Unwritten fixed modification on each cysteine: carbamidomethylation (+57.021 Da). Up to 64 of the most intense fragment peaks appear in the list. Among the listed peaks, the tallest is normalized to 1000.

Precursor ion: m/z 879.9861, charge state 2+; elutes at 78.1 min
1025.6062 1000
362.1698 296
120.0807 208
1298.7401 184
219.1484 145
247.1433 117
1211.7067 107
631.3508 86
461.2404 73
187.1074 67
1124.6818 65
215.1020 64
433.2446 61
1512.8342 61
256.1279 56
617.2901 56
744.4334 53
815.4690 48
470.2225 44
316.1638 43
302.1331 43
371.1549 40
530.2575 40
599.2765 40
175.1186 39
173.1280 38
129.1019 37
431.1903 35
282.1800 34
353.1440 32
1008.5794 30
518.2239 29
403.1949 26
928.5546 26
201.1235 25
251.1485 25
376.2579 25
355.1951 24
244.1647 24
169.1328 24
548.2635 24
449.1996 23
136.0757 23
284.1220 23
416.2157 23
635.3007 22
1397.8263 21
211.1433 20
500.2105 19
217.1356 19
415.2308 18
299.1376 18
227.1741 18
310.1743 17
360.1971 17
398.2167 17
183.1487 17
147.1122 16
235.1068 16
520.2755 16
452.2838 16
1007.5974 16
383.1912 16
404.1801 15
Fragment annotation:
ion	m/z
F immonium	120.0807
y1	175.1186
internal PL-CO	183.1487
internal VS	187.1074
internal PL	211.1433
internal VD	215.1020
a2	219.1484
b2	247.1433
internal PLA	282.1800
internal DVS-H2O	284.1220
internal DVS	302.1331
y3	360.1971
b3	362.1698
a4	433.2446
internal PLAIG	452.2838
b4	461.2404
b5-H2O	530.2575
b6-H2O	617.2901
y6	631.3508
b6	635.3007
y7	744.4334
y8	815.4690
y9	928.5546
y10-H2O	1007.5974
y10-NH3	1008.5794
y10	1025.6062
y11	1124.6818
y12	1211.7067
b13	1298.7401
y15	1512.8342
Top hit: FVDVSSVPLAIGLTGQR (0.99)
PTMs: none; Elemental formula: C79H131N21O24; Monoisotopic mass: 1757.9676 Da; Bond coverage: 13 of 16; Source protein: RNA-binding protein 39 (Rbm39, Q8VH51); Residues: 201-217; Taxon: Mus musculus; Peptide ends: one end was not made by the enzyme; Order not fixed by the main ion series: F1-V2, G12-L13, G15-Q16

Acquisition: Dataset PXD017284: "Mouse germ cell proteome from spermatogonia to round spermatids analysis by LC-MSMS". Material from Mus musculus was analysed. Sample conditions: material: male germ cells; fraction: fraction 5. Digestion: trypsin. The measurements used Q Exactive HF as the mass spectrometer and HCD for fragmentation.